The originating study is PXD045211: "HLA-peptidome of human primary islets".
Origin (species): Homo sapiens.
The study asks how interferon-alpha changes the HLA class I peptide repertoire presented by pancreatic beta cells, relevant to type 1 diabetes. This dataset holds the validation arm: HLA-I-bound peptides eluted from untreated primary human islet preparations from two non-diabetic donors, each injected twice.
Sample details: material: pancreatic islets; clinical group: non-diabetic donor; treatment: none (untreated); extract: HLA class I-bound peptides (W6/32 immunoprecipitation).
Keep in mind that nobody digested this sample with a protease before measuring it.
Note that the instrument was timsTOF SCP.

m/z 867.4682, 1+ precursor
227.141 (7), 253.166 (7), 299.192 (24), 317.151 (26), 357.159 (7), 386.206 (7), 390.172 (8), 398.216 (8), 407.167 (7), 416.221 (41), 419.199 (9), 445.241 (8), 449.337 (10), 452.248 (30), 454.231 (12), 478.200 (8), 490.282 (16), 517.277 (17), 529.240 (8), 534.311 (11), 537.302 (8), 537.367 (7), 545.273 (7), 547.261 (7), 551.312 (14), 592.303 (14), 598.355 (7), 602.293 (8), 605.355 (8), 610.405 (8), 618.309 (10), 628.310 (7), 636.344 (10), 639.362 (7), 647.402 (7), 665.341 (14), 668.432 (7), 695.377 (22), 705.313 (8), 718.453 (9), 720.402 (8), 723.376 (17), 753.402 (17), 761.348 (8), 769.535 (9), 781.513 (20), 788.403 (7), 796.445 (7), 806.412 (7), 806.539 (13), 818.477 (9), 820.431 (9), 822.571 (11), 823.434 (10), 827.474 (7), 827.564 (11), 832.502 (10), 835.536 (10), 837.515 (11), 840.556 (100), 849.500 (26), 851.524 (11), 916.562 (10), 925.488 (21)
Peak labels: 452.25 (y4) | 551.31 (y5 +V) | 695.38 (y7 +GS) | 796.45 (y8 +T) | 317.15 (b4) | 416.22 (b5 +V) | 534.31 (y5-NH3) | 398.22 (b5-H2O) | 545.27 (b6-H2O)
Assignment: ATGSVFTGK
Certainty: 0.95
Close rivals: none
PTMs: none
Calculated mass: 866.4498 Da
Error: +12.8 ppm
Explained intensity: 20%
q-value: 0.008
Protein: Trans-3-hydroxy-L-proline dehydratase (L3HYPDH, Q96EM0)
Protein positions: 302-310